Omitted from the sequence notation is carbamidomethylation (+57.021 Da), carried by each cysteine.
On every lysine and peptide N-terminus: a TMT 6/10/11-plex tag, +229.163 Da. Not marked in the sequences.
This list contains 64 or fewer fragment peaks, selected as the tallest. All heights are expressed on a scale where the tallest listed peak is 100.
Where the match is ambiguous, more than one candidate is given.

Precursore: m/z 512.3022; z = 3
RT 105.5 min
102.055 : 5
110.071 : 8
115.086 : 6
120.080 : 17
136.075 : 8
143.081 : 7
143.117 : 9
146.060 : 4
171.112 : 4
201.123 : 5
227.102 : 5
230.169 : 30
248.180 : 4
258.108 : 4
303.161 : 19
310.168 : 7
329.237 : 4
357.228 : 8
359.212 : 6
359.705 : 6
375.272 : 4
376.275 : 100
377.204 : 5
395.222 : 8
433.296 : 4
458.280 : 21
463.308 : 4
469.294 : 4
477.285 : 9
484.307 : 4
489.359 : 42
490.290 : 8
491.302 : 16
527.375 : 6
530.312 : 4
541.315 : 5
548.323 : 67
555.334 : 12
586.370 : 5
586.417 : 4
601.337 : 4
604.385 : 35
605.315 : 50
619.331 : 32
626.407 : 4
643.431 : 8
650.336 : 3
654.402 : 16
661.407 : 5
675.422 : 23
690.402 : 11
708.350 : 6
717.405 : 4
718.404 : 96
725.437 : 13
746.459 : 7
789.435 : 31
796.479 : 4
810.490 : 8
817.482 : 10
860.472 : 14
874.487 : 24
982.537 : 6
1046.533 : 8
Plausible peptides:
- M(+15.99)LEVAAADIK (confidence 0.99)
Elemental formula: C62[13C]8H121N13[15N]2O20S
Cleavages seen: 9 of 9
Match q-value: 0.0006
From protein: Cytosolic non-specific dipeptidase (CNDP2, A0ABI7X4T6)
Taxon: Felis catus
Precursor neutral mass: 1533.885 Da
Order taken from the database: none
Peak assignments: y(1) +K 376.275, y(2) +I 489.359, y(3) +D 604.385, y(4) +A 675.422, y(5) +A 746.459, b(1) +M(+15.99) 377.204, b(2) +L 490.290, b(3) +E 619.331, b(4) +V 718.404, b(5) +A 789.435, b(6) +A 860.472, b(8) +AD 1046.533, y(3)-H2O 586.370, b(3)-CH4SO 555.334, b(4)-CH4SO 654.402, b(5)-CH4SO 725.437, b(6)-CH4SO 796.479, b(8)-CH4SO 982.537, a(4) 690.402, internal AA-CO 115.086, internal AA 143.081, internal VA-CO 143.117, internal VA 171.112, internal AAD 258.108, imm(E) 102.055, cleaved tag 230.169

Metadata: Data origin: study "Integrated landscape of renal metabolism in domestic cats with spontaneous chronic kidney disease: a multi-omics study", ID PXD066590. Sample source (organism): Felis catus. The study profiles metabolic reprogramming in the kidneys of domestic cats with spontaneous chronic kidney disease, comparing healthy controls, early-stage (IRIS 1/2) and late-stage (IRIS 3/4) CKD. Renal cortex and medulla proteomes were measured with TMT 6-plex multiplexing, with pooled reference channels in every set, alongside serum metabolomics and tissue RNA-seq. Experimental condition: material: kidney cortex. The digesting enzyme was trypsin. Source instrument: Orbitrap Fusion Lumos.